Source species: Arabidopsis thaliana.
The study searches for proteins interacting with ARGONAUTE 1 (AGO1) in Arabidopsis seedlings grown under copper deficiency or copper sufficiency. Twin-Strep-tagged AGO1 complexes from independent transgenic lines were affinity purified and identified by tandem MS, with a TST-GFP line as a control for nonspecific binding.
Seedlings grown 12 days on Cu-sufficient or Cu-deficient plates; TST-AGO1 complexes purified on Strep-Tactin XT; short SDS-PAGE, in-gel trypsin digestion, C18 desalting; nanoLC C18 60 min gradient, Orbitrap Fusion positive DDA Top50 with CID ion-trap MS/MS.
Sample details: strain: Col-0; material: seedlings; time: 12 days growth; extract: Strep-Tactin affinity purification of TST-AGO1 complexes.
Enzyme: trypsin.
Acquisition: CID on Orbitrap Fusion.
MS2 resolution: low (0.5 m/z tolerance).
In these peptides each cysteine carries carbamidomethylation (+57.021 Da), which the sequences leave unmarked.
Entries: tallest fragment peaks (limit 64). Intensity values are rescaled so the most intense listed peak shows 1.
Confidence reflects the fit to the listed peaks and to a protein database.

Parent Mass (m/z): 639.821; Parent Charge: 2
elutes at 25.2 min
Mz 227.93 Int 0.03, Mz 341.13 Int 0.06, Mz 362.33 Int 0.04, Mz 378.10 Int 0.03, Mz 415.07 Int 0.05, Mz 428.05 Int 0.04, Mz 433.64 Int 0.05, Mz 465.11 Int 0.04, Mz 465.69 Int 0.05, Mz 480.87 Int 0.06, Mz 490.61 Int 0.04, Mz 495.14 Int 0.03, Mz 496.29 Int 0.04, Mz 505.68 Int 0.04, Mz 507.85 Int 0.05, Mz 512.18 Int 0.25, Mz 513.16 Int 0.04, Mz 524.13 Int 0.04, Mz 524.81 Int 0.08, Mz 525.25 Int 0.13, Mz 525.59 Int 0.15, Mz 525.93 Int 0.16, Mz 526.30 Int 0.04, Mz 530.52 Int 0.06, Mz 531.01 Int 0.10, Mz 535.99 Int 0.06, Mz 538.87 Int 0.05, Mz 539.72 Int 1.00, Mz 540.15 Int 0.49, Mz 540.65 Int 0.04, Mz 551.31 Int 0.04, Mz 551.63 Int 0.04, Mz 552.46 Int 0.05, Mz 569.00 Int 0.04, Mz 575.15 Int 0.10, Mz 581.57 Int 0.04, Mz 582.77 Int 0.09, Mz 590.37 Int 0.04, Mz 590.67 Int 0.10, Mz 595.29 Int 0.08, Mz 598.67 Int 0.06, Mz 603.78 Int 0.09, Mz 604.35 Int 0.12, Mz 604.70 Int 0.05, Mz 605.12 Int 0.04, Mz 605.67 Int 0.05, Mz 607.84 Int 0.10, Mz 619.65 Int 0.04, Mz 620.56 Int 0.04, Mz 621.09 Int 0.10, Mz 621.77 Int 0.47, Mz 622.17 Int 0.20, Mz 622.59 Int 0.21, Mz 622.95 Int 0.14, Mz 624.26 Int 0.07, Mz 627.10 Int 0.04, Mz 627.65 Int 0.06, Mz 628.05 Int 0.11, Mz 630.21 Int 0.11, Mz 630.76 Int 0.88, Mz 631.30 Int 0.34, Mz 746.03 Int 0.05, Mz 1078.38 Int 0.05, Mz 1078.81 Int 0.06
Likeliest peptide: VTPDKNFDGTGK [90%]
Monoisotopic mass: 1277.6252 Da | Intensity explained: 31% | Backbone bonds with an ion: 4 of 11 | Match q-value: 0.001
Interpreted peaks:
Mz 227.93 Int 0.03 (unassigned), Mz 341.13 Int 0.06 (unassigned), Mz 362.33 Int 0.04 (y4), Mz 378.10 Int 0.03 (unassigned), Mz 415.07 Int 0.05 (unassigned), Mz 428.05 Int 0.04 (unassigned), Mz 433.64 Int 0.05 (unassigned), Mz 465.11 Int 0.04 (unassigned), Mz 465.69 Int 0.05 (unassigned), Mz 480.87 Int 0.06 (unassigned), Mz 490.61 Int 0.04 (unassigned), Mz 495.14 Int 0.03 (unassigned), Mz 496.29 Int 0.04 (unassigned), Mz 505.68 Int 0.04 (unassigned), Mz 507.85 Int 0.05 (unassigned), Mz 512.18 Int 0.25 (unassigned), Mz 513.16 Int 0.04 (unassigned), Mz 524.13 Int 0.04 (b5-NH3), Mz 524.81 Int 0.08 (unassigned), Mz 525.25 Int 0.13 (unassigned), Mz 525.59 Int 0.15 (unassigned), Mz 525.93 Int 0.16 (unassigned), Mz 526.30 Int 0.04 (unassigned), Mz 530.52 Int 0.06 (unassigned), Mz 531.01 Int 0.10 (y10-H2O^2+), Mz 535.99 Int 0.06 (unassigned), Mz 538.87 Int 0.05 (unassigned), Mz 539.72 Int 1.00 (y10^2+), Mz 540.15 Int 0.49 (unassigned), Mz 540.65 Int 0.04 (unassigned), Mz 551.31 Int 0.04 (unassigned), Mz 551.63 Int 0.04 (unassigned), Mz 552.46 Int 0.05 (unassigned), Mz 569.00 Int 0.04 (unassigned), Mz 575.15 Int 0.10 (unassigned), Mz 581.57 Int 0.04 (unassigned), Mz 582.77 Int 0.09 (unassigned), Mz 590.37 Int 0.04 (unassigned), Mz 590.67 Int 0.10 (y11^2+), Mz 595.29 Int 0.08 (unassigned), Mz 598.67 Int 0.06 (unassigned), Mz 603.78 Int 0.09 (unassigned), Mz 604.35 Int 0.12 (unassigned), Mz 604.70 Int 0.05 (unassigned), Mz 605.12 Int 0.04 (unassigned), Mz 605.67 Int 0.05 (unassigned), Mz 607.84 Int 0.10 (unassigned), Mz 619.65 Int 0.04 (unassigned), Mz 620.56 Int 0.04 (unassigned), Mz 621.09 Int 0.10 (unassigned), Mz 621.77 Int 0.47 (unassigned), Mz 622.17 Int 0.20 (unassigned), Mz 622.59 Int 0.21 (unassigned), Mz 622.95 Int 0.14 (unassigned), Mz 624.26 Int 0.07 (y6), Mz 627.10 Int 0.04 (unassigned), Mz 627.65 Int 0.06 (unassigned), Mz 628.05 Int 0.11 (unassigned), Mz 630.21 Int 0.11 (unassigned), Mz 630.76 Int 0.88 (parent-H2O^2+), Mz 631.30 Int 0.34 (unassigned), Mz 746.03 Int 0.05 (unassigned), Mz 1078.38 Int 0.05 (y10), Mz 1078.81 Int 0.06 (unassigned)